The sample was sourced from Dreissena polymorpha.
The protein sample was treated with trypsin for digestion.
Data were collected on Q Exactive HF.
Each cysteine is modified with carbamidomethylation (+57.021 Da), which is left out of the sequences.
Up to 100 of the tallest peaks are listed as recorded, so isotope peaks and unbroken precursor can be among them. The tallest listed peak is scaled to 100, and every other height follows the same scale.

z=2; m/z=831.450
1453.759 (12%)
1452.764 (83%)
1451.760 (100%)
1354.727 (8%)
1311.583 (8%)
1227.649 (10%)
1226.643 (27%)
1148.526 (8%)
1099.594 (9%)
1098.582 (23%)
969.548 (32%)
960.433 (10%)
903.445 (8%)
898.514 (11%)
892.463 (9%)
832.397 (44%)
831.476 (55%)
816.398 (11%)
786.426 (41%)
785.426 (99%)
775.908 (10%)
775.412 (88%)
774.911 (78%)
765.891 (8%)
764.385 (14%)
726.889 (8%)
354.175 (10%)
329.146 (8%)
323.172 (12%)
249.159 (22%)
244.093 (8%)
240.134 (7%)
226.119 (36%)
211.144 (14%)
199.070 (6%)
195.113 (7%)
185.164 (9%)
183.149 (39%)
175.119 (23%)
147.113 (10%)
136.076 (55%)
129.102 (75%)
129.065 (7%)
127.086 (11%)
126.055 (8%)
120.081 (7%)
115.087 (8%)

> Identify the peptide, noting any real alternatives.
1. LPPQQEALPQLSQGR (high)

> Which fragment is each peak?
175.119: y(1) | 183.149: a(2) | 195.113: internal-PP | 211.144: b(2) | 226.119: internal-PQ | 323.172: internal-PPQ | 329.146: internal-QEA | 354.175: internal-PQQ | 774.911: y(14) 2+ | 775.412: y(14) 2+ iso1 | 775.908: y(14) 2+ iso2 | 785.426: y(7) | 786.426: y(7) iso1 | 898.514: y(8) | 969.548: y(9) | 1098.582: y(10) | 1099.594: y(10) iso1 | 1226.643: y(11) | 1227.649: y(11) iso1 | 1451.760: y(13) | 1452.764: y(13) iso1 | 1453.759: y(13) iso2

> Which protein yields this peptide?
Uncharacterized protein (DPMN_059917, A0A9D4HH28), residues 228 to 242.

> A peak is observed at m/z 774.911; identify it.
m/z 774.911 is labelled y(14) 2+, which refers to the last 14 residues (PPQQEALPQLSQGR), charge 2+.